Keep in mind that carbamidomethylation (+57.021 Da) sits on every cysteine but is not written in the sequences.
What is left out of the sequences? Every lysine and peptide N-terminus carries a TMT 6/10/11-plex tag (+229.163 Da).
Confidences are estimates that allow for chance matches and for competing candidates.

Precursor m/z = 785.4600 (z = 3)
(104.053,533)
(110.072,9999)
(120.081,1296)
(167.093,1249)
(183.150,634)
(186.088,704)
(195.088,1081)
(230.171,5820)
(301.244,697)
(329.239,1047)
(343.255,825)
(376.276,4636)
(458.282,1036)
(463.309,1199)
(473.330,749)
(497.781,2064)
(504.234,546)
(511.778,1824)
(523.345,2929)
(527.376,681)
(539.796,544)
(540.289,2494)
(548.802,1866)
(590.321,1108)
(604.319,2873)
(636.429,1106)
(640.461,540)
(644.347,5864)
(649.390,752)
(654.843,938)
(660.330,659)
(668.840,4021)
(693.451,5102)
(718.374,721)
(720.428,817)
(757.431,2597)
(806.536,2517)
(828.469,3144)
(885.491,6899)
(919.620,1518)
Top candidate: VEADLAGHGQEVLIGLFK
Reliability: high
Alternative assignments: nothing close
Calculated mass: 2353.3411 Da
Explained intensity: 84%
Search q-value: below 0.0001
Taxon: Mus musculus
Annotated peaks: {"110.072": "imm. H", "120.081": "imm. F", "167.093": "int GH-28", "186.088": "int GQ", "195.088": "int GH", "230.171": "whole tag", "301.244": "a1", "329.239": "b1", "376.276": "y1", "458.282": "b2", "511.778": "b8^2", "523.345": "y2", "540.289": "b9^2", "604.319": "b10^2", "636.429": "y3", "644.347": "b4", "660.330": "b11-17^2", "668.840": "b11^2", "693.451": "y4", "718.374": "b12^2", "757.431": "b5", "806.536": "y5", "828.469": "b6", "885.491": "b7", "919.620": "y6"}

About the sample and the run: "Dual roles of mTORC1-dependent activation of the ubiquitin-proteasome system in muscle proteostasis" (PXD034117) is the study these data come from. Material from Mus musculus was analysed. The enzyme used for digestion was trypsin. What were the spectra measured on? Q Exactive HF.